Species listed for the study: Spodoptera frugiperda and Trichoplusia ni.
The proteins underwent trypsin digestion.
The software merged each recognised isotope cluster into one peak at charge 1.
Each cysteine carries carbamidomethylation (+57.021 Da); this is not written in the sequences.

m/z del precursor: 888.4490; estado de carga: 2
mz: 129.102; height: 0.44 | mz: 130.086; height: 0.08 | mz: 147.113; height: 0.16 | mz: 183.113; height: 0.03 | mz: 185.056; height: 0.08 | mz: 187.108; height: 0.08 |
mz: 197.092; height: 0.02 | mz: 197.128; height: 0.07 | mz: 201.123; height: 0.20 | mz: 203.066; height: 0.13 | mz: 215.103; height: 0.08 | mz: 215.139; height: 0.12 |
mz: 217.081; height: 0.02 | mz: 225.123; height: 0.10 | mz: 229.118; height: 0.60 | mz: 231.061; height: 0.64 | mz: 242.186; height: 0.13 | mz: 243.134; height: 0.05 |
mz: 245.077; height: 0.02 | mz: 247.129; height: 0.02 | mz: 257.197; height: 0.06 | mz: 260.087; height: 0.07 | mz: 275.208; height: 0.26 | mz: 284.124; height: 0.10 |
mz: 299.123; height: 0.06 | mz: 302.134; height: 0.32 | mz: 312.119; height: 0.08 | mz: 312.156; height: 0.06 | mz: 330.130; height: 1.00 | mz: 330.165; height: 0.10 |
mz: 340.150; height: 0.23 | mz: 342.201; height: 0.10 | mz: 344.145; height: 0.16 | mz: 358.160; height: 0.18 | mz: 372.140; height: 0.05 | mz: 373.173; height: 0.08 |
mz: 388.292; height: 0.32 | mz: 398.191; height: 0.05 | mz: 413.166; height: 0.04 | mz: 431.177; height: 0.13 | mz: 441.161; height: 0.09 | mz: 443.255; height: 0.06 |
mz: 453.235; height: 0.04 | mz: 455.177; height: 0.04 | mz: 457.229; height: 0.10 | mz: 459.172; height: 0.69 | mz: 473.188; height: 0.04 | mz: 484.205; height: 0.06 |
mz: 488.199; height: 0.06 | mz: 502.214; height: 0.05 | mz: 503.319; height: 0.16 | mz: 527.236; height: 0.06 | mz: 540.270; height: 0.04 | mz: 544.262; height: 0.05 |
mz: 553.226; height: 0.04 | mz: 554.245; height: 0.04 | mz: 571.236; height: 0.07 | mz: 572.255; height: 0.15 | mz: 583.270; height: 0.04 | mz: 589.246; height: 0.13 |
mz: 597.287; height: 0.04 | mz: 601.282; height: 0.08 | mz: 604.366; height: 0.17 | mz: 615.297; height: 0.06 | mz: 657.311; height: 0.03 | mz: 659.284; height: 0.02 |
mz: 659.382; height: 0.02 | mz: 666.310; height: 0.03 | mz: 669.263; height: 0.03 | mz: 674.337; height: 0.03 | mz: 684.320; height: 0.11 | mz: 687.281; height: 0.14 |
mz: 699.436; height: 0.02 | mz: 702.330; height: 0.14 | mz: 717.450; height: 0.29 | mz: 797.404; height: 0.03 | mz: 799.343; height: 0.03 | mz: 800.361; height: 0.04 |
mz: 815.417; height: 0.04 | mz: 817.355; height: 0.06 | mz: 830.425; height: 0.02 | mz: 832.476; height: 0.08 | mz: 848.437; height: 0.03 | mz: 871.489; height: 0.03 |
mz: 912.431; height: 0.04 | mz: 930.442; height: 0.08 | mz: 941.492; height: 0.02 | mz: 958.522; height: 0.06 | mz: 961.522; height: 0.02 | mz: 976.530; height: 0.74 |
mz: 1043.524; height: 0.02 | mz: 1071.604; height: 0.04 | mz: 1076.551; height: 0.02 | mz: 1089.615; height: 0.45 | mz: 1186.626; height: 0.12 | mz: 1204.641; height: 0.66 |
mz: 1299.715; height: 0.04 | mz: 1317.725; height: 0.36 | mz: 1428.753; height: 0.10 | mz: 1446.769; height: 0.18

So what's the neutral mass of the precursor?
1774.883 Da = 2 × (m/z − 1.00728).

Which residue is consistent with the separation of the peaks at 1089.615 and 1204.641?
Difference 115.026, in line with aspartate (D) (residue mass 115.027).

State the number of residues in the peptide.
16 residues.

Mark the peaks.
y1: 147.113
y2: 275.208
y3: 388.292
y4: 503.319
y5: 604.366
y6: 717.450
y7: 832.476
y9: 976.530
y10: 1089.615
y11: 1204.641
y12: 1317.725
y13: 1446.769
b2: 231.061
b3: 330.130
b4: 459.172
b5: 572.255
b6: 687.281
b7: 800.361
y1-H2O: 129.102
y1-NH3: 130.086
y2-H2O: 257.197
y6-H2O: 699.436
y8-H2O: 871.489
y9-H2O: 958.522
y10-H2O: 1071.604
y11-H2O: 1186.626
y12-H2O: 1299.715
y13-H2O: 1428.753
b3-H2O: 312.119
b4-H2O: 441.161
b5-H2O: 554.245
a2: 203.066
a3: 302.134
a4: 431.177
a5: 544.262
a6: 659.284
int(LS-H2O): 183.113
int(DV-CO): 187.108
int(LT-H2O): 197.128
int(LS): 201.123
int(DV): 215.103
int(LT): 215.139
int(TD): 217.081
int(EL-H2O): 225.123
int(VE): 229.118
int(LK): 242.186
int(EL): 243.134
int(SGD): 260.087
int(DLT-H2O): 312.156
int(DLT): 330.165
int(ELD-H2O): 340.150
int(VEL): 342.201
int(DVE): 344.145
int(ELD): 358.160
int(DLSG): 373.173
int(DVEL): 457.229

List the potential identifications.
DDVELDLSGDLTDLKK, high

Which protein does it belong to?
Rho GDP-dissociation inhibitor 3 (LOC118264084, A0A9R0EGF1, Spodoptera frugiperda), residues 83 to 98.

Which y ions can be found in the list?
y1, y2, y3, y4, y5, y6, y7, y9, y10, y11, y12 and y13.